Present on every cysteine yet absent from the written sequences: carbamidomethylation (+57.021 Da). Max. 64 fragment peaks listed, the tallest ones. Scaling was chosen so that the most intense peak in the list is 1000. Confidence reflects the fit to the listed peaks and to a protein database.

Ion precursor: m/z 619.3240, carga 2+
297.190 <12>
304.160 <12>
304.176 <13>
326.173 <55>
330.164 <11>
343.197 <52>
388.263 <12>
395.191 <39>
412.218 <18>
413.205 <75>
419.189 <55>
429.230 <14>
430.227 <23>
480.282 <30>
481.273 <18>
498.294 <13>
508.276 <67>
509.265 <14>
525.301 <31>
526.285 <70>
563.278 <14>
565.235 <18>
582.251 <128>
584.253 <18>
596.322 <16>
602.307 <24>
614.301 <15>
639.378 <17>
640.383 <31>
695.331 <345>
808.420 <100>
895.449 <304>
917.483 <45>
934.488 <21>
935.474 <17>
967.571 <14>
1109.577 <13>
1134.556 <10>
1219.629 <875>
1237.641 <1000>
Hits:
#1 QK[hydroxyisobutyryl]SILYDER 90%
PTMs: hydroxyisobutyrylation on K2
Elemental formula: C54H88N14O19
Theoretical neutral mass: 1236.6350 Da
Precursor mass error: -1.3 ppm
Explained intensity: 63%
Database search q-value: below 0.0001
Measured neutral mass: 1236.633 Da
Stretches of unproven order: E8-R9
Marked peaks: 304.160 (y2+) | 326.173 (b2-NH3+) | 343.197 (b2+) | 412.218 (b3-H2O+) | 413.205 (b3-NH3+) | 419.189 (y3+) | 430.227 (b3+) | 525.301 (b4-H2O+) | 526.285 (b4-NH3+) | 582.251 (y4+) | 639.378 (b5-NH3+) | 695.331 (y5+) | 808.420 (y6+) | 895.449 (y7+) | 934.488 (b7+) | 1109.577 (y8+) | 1237.641 (precursor+)

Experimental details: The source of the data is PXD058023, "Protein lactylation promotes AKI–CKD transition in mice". Origin (species): Mus musculus. Recorded for this sample: material: kidney. Enzyme used for proteolysis: trypsin. For these measurements the instrument was timsTOF Pro. Charge deconvolution was applied to those fragments whose charge was readable.